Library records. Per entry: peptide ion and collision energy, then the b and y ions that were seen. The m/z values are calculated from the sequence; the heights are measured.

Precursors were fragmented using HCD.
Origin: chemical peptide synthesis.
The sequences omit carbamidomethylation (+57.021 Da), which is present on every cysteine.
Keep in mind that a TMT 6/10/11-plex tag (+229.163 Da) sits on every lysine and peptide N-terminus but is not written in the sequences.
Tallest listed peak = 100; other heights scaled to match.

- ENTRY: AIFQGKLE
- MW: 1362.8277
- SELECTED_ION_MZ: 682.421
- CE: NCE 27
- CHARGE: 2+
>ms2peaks
(608.895,100%) = b7++; (414.291,80%) = b2; (301.207,66%) = b1; (552.352,54%) = b6++; (675.424,40%) = y4;
(950.551,34%) = y6; (689.418,28%) = b4; (561.360,27%) = b3; (618.402,20%) = y3; (803.482,20%) = y5;
(1063.635,19%) = y7; (746.440,4%) = b5

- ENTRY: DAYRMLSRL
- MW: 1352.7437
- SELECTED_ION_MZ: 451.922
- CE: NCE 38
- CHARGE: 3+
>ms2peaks
(416.234,100%) = b2; (345.197,70%) = b1; (375.235,60%) = y3; (505.284,55%) = y8++; (368.203,49%) = b4++;
(619.360,49%) = y5; (488.319,40%) = y4; (579.298,34%) = b3; (388.234,25%) = y6++; (533.781,23%) = b7++;
(132.102,14%) = y1; (433.723,13%) = b5++; (288.203,3%) = y2

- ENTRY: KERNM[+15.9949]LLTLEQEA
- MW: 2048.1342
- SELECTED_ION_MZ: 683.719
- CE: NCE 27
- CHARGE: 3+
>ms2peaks
(852.000,100%) = b10++; (916.029,53%) = b11++; (787.479,43%) = b9++; (730.937,38%) = b8++; (680.413,25%) = b7++;
(219.098,12%) = y2; (347.156,12%) = y3; (623.871,7%) = b6++; (567.329,3%) = b5++; (476.199,2%) = y4;
(980.551,2%) = b12++; (358.739,1%) = b2++; (493.811,1%) = b4++

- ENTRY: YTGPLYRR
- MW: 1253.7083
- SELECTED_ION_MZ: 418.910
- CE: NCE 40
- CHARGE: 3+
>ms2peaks
(551.303,100%) = b3; (175.119,83%) = y1; (494.281,39%) = b2; (393.234,38%) = b1; (431.748,15%) = y7++;
(381.224,11%) = y6++; (352.714,9%) = y5++; (761.440,9%) = y6; (862.489,4%) = y7; (607.367,3%) = y4;
(331.220,2%) = y2; (648.355,2%) = b4; (704.420,2%) = y5; (924.503,2%) = b6; (166.114,1%) = y2++